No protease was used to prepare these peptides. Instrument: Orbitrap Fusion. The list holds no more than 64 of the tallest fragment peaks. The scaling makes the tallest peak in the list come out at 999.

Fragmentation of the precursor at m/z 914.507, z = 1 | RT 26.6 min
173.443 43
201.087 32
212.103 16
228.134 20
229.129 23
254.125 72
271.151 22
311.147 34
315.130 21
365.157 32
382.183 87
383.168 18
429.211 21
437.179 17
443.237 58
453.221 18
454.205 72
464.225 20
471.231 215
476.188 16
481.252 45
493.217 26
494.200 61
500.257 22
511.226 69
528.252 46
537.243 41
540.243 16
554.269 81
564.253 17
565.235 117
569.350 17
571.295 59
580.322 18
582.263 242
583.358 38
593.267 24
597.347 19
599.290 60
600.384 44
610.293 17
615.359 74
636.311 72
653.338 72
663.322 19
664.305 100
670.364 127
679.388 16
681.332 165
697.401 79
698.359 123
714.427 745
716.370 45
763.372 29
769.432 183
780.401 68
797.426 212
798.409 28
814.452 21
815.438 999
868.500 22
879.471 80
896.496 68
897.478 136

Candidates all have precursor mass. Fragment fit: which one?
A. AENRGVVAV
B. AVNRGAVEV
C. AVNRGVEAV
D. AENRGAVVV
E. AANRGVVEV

The peptide is AENRGAVVV (D). Compare the matched b and y ions: 7 for A, 1 for B, 2 for C, 9 for D and 1 for E.

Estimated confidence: 99%
Marked peaks: y_6 at 600.384, y_7 at 714.427, b_2 at 201.087, b_3 at 315.130, b_4 at 471.231, b_5 at 528.252, b_6 at 599.290, b_7 at 698.359, b_8 at 797.426, y_6-17 at 583.358, y_7-17 at 697.401, b_4-18 at 453.221, b_4-17 at 454.205, b_5-17 at 511.226, b_6-17 at 582.263, b_7-17 at 681.332, b_8-17 at 780.401, a_4 at 443.237, a_5 at 500.257, a_6 at 571.295, a_7 at 670.364, a_8 at 769.432, precursor-18 at 896.496, precursor-17 at 897.478, internal GAV at 228.134, internal NR at 271.151